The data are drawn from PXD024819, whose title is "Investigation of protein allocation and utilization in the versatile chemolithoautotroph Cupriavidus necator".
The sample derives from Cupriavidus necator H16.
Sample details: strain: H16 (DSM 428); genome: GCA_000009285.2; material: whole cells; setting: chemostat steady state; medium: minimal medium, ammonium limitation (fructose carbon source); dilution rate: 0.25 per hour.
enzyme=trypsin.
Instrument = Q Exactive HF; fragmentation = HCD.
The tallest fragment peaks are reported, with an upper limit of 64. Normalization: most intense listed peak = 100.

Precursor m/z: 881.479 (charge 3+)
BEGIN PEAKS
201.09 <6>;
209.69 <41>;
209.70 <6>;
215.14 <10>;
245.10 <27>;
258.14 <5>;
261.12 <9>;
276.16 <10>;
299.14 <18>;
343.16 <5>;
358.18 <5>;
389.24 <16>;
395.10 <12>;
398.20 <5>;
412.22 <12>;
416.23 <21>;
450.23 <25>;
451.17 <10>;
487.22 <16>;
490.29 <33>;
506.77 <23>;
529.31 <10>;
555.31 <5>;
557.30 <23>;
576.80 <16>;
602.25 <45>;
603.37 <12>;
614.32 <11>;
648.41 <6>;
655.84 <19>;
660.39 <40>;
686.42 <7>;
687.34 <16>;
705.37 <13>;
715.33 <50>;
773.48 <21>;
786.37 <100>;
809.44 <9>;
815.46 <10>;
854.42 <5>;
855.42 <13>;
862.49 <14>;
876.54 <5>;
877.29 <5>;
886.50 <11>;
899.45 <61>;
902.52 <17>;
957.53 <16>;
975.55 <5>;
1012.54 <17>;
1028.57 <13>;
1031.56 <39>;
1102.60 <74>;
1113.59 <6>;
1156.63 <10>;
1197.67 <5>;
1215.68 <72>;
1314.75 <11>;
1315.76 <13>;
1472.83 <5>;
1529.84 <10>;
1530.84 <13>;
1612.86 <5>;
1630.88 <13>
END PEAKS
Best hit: [Delta:H(2)C(2)]-AM[Oxidation]LEDIAILTGGTVIAEEIGLTLEK
Probability: 85%
Share of listed intensity explained: 65%
Source protein: Chaperonin GroEL (groEL, Q0KDR7)
Residues: 287-311
Organism: Cupriavidus necator
Measured neutral mass: 2641.415 Da
What each peak is: 276.16: y2 | 389.24: y3 | 490.29: y4 | 603.37: y5 | 660.39: y6 | 773.48: y7 | 902.52: y8 | 1031.56: y9 | 1102.60: y10 | 1215.68: y11 | 1314.75: y12 | 1472.83: y14 | 1529.84: y15 | 1630.88: y16 | 245.10: b2 | 358.18: b3 | 487.22: b4 | 602.25: b5 | 715.33: b6 | 786.37: b7 | 899.45: b8 | 1012.54: b9 | 1113.59: b10 | 258.14: y2-H2O | 1197.67: y11-H2O | 1612.86: y16-H2O | 687.34: a6 | 201.09: internal-AE | 215.14: internal-LT | 1315.76: y12 isotope | 1530.84: y15 isotope